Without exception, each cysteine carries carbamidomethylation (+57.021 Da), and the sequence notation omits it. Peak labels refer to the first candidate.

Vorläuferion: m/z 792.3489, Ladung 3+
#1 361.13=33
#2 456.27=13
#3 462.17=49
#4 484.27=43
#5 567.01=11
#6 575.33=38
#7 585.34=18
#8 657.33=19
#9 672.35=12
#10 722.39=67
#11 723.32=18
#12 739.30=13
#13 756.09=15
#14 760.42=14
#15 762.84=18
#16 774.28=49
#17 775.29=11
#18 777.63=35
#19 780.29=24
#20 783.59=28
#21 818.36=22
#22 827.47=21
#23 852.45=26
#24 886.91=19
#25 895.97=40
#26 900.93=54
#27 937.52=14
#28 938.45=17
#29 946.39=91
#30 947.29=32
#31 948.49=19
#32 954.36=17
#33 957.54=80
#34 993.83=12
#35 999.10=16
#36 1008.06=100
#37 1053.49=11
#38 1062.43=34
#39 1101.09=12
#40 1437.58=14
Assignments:
| m/z | ion |
|---|---|
| 361.13 | y3 |
| 462.17 | y4 |
| 575.33 | y5 |
| 722.39 | y6 |
| 938.45 | y8 |
| 1053.49 | y9 |
| 657.33 | y11++ |
| 852.45 | y14++ |
| 895.97 | y15++ |
| 946.39 | y16++ |
| 484.27 | b5 |
| 585.34 | b6 |
| 672.35 | b7 |
| 1062.43 | b10 |
| 1437.58 | b13 |
| 762.84 | b14++ |
| 827.47 | b15++ |
| 900.93 | b16++ |
| 957.54 | b17++ |
| 1008.06 | b18++ |
| 1101.09 | b20++ |
| 886.91 | y15-H2O++ |
| 937.52 | y16-H2O++ |
| 818.36 | b15-H2O++ |
| 999.10 | b18-H2O++ |
| 456.27 | a5 |
| 723.32 | y6 M+1 |
Candidate: AADLITSDCDPYDSEFITGER
Estimated confidence: high, 99%
Close rivals: none
Chemical formula: C100H151N25O40S
Monoisotopic mass: 2374.0271 Da
Bond coverage: 12 of 20
Measured neutral mass: 2374.025 Da
Stretches of unproven order: A1-I5, D8-D10, P11-Y12, G19-E20

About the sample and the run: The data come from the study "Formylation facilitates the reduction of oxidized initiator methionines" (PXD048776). Sample organism: Escherichia coli. Experimental condition: method: C18 nanoLC, Orbitrap Fusion Lumos, positive mode, DDA CID. Digestion was done with trypsin. Fragmentation by CID. Fragment tolerance: 0.5 m/z.